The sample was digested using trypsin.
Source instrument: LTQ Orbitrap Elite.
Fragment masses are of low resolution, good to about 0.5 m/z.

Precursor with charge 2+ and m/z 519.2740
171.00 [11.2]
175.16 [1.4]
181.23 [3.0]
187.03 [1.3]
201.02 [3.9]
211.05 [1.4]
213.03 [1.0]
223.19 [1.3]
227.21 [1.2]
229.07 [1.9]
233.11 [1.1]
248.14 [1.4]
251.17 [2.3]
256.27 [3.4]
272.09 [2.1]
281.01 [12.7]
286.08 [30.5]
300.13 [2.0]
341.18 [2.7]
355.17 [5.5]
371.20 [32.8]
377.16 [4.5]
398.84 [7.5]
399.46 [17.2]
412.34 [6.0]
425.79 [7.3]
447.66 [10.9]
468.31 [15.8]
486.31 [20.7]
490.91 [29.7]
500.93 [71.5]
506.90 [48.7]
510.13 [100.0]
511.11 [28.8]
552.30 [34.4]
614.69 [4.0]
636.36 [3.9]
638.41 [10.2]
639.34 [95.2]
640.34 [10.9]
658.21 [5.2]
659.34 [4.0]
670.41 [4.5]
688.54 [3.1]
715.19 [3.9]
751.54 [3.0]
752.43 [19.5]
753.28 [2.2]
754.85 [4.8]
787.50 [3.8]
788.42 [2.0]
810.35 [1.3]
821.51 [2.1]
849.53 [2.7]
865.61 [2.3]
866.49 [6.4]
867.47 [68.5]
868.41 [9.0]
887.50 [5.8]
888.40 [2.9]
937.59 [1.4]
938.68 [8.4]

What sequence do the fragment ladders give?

The 2+ precursor ion, m/z 519.2740, has neutral mass 1036.533 Da.

y ladder (C-terminus first), start = water + proton (19.018):
y? 552.30: +533.28 = a gap, not read here
y? 639.34: +87.04 = S
y? 752.43: +113.09 = L/I
y? 867.47: +115.04 = D
y? 938.68: +71.21 = A
From the last y ion to the whole peptide (MH+): 98.86 = V

b series | from N-terminus | start H+ (1.007):
b2 171.00: +169.99 = a mass that would fit A + V, or G + L/I
b3 286.08: +115.08 = D
b4 399.46: +113.38 = L/I
b5 486.31: +86.85 = S
b7 658.21: +171.90 = a mass that would fit A + T, or D + G
b9 887.50: +229.29 = a mass that would fit D + N, or K/Q + T
From the last b ion to the whole peptide (MH+, less water): 132.03 = a gap, not read here

Combined: VADLS(171.90 Da)(229.29 Da)(132.03 Da). These steps give only the mass of each gap. L stands for leucine or isoleucine, which have the same mass.

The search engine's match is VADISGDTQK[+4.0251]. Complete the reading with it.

GD accounts for the 171.90 gap (calc. 172.048).
TQ accounts for the 229.29 gap (calc. 229.106).
K[+4.0251] accounts for the 132.03 gap (calc. 132.120).
Whole peptide: calculated 1036.534 Da, measured 1036.533.

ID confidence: 99%
Peak identities: 171.00 (b2), 286.08 (b3), 371.20 (a4), 399.46 (b4), 468.31 (b5-H2O), 486.31 (b5), 510.13 (parent-H2O++), 552.30 (y5), 639.34 (y6), 658.21 (b7), 752.43 (y7), 753.28 (y7 isotope), 849.53 (y8-H2O), 867.47 (y8), 868.41 (y8 isotope), 887.50 (b9), 888.40 (b9 isotope), 938.68 (y9)